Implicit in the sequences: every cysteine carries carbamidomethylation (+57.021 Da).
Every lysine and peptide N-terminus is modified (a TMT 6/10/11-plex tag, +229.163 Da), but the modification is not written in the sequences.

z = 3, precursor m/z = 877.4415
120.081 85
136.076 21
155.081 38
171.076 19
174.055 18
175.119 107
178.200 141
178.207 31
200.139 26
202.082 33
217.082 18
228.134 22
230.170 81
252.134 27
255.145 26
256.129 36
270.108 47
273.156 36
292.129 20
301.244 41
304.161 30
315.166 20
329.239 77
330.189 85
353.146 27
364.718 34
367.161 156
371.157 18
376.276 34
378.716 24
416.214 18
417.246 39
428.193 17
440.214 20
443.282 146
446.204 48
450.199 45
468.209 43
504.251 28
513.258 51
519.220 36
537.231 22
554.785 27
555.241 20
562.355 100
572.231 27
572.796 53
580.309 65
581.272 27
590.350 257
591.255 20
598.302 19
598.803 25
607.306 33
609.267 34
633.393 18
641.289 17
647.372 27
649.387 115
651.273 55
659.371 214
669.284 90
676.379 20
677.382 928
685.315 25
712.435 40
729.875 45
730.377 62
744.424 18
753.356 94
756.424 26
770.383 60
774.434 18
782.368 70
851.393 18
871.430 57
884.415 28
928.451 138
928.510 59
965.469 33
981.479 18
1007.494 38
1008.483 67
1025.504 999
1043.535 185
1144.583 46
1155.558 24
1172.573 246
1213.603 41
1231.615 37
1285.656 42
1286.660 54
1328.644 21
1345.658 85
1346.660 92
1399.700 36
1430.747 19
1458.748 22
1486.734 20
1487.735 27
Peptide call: VNFSPPGDTSNLFPGTW[Trp->Kynurenin]YLER
Estimated confidence: 90%
Competing matches: n/a
Elemental formula: C118[13C]4H177N28[15N]O36
Monoisotopic mass: 2629.3016 Da
Share of listed intensity explained: 79%
Species: Mus musculus
Neutral mass: 2629.303 Da
Residues the ladder does not order: P6-G7
Ion assignments: y(8) (1025.50), b(4) (677.38), b(3) (590.35), y(9) (1172.57), b(4)-H2O (659.37), b(8) (1043.54), int PPGD (367.16), b(2) (443.28), y(7) (928.45), a(4) (649.39), y(1) (175.12), a(3) (562.36), y(5)-NH3 (753.36), b(11) isotope (1346.66), immonium F (120.08), b(11) (1345.66), cleaved tag (230.17), b(1) (329.24), y(8)-NH3 (1008.48), y(4) (580.31), y(5) (770.38), b(7) (928.51), y(6) (871.43), y(10) isotope (1286.66), y(8)++ (513.26), int NFSP (446.20), int PGD (270.11), b(9) (1144.58), int PPGDT (468.21), y(10) (1285.66), a(1) (301.24), b(10)-H2O (1213.60), y(3) (417.25), y(8)-H2O (1007.49), int PG (155.08), b(10) (1231.62), int PGT (256.13), y(11) (1399.70), int PGTW[Trp->Kynurenin]Y (609.27), int SN (202.08), y(2) (304.16), y(8)-H2O++ (504.25), y(12) isotope (1487.74), int PPG (252.13), int PGDTSN (572.23), int NL-CO (200.14), b(5)-H2O (756.42), int NL (228.13), b(12) (1458.75), immonium Y (136.08), int SNL (315.17), y(12) (1486.73), int TW[Trp->Kynurenin] (292.13), int PPGDTS (555.24), a(12) (1430.75), b(5) (774.43), int DT (217.08), int TSNL (416.21), int PGDT (371.16)

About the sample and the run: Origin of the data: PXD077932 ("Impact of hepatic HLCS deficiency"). Sample organism: Mus musculus. Experimental condition: run type: fraction series; material: liver; genotype: Hlcs floxed; time: 24 h fasted; tmt mix: eGFP-injected control and iCre-injected Hlcs liver knockout; fraction: 10. Digested with trypsin. Acquired on Orbitrap Fusion Lumos with HCD.